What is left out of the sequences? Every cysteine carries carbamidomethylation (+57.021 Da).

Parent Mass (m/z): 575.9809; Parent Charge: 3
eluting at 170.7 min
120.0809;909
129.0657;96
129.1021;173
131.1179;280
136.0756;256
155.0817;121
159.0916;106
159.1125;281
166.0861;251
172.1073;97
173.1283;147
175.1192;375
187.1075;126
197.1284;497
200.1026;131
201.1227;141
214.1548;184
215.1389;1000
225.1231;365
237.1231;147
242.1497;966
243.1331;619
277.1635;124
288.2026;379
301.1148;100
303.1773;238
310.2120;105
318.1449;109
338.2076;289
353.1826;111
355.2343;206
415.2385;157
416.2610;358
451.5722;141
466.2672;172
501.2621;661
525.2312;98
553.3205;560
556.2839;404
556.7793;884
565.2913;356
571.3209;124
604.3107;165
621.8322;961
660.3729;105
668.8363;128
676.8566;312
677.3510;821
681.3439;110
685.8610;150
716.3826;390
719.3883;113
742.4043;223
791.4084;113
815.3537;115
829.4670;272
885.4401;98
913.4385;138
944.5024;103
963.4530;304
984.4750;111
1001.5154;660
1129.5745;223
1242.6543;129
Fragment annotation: y(1) 175.1192; y(2) 303.1773; y(3) 416.2610; y(4) 553.3205; y(4)(2+) 277.1635; y(5) 716.3826; y(6) 829.4670; y(6)(2+) 415.2385; y(7) 944.5024; y(8) 1001.5154; y(8)(2+) 501.2621; y(9) 1129.5745; y(9)(2+) 565.2913; y(10) 1242.6543; y(10)(2+) 621.8322; y(11)(2+) 685.8610; y(12)(2+) 742.4043; b(2) 243.1331; y(9)-H2O(2+) 556.2839; y(9)-NH3(2+) 556.7793; y(11)-H2O(2+) 676.8566; y(11)-NH3(2+) 677.3510; b(2)-H2O 225.1231; b(3)-H2O 338.2076; b(4)-H2O 466.2672; a(2) 215.1389; internal LQ-CO 214.1548; internal LQ 242.1497; internal QGD 301.1148; internal LLQ 355.2343; immonium Y 136.0756
ID: ELLQLQGDLYHLQR
Estimated confidence: 99%
Explained intensity: 67% | Bonds covered: 12 of 13 | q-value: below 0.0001 | Measured neutral mass: 1724.921 Da | Order not shown by the fragments: E1-L2

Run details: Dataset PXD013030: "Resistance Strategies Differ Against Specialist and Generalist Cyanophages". Experimental condition: organism: Synechococcus; treatment: uninfected. The proteins were cleaved with trypsin. The spectra come from Q Exactive, and fragmentation was by HCD.